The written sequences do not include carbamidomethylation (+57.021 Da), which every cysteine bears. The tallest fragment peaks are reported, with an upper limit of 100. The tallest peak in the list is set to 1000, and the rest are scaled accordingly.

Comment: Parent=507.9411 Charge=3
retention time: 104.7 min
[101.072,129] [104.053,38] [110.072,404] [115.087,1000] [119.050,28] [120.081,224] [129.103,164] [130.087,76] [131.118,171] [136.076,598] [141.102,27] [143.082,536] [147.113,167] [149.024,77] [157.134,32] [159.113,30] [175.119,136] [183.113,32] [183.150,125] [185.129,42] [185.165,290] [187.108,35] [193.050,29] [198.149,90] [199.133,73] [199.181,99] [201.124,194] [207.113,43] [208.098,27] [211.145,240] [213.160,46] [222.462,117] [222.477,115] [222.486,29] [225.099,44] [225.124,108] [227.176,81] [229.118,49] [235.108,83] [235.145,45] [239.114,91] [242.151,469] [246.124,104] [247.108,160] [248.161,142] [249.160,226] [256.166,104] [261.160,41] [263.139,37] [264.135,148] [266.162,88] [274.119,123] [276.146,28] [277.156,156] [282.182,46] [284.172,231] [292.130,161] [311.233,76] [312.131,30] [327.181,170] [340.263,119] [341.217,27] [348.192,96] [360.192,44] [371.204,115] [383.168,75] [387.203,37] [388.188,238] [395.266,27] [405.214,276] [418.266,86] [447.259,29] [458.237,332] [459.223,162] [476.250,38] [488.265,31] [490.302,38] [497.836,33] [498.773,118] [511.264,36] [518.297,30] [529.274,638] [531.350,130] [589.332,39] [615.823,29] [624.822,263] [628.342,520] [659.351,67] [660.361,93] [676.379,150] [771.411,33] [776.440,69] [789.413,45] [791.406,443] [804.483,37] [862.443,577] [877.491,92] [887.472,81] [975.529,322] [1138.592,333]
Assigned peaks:
- 147.11: y1 +K
- 284.17: y2 +H
- 371.20: y3 +S
- 458.24: y4 +S
- 529.27: y5 +A
- 628.34: y6 +V
- 791.41: y7 +Y
- 862.44: y8 +A
- 975.53: y9 +L
- 488.27: y9++
- 1138.59: y10 +Y
- 143.08: b1 +[+43.0058]-V
- 256.17: b2 +I
- 129.10: y1-H2O
- 130.09: y1-NH3
- 266.16: y2-H2O
- 511.26: y5-H2O
- 387.20: y7-H2O++
- 624.82: y11-H2O++
- 115.09: a1
- 157.13: int(LA-CO)
- 185.13: int(LA)
- 207.11: int(AY-CO)
- 225.10: int(SH)
- 235.11: int(AY)
- 235.15: int(YV-CO)
- 242.15: int(IQ)
- 249.16: int(YL-CO)
- 263.14: int(YV)
- 264.14: int(QY-CO)
- 277.16: int(YL)
- 292.13: int(QY)
- 312.13: int(SSH)
- 348.19: int(YLA)
- 383.17: int(ASSH)
- 405.21: int(IQY)
- 447.26: int(LAYV)
- 476.25: int(QYLA)
- 518.30: int(IQYL)
- 101.07: imm. Q
- 110.07: imm. H
- 136.08: imm. Y
Sequence: [+43.0058]-VIQYLAYVASSHK (confidence 99%)
Modified residues: carbamylation on the N-terminus
Chemical formula: C70H108N18O20
Calculated monoisotopic mass: 1520.7987 Da
Share of listed intensity explained: 64%
Protein: Myosin-9 (MYH9, P35579)
Location: 187-199
Organism: Homo sapiens
Observed mass: 1520.801 Da

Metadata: This one is from Homo sapiens. Conditions of this sample: material: kidney tissue; method: LC-MS/MS, Q Exactive HF. For digestion, trypsin was used. Tandem mass spectra were obtained by HCD.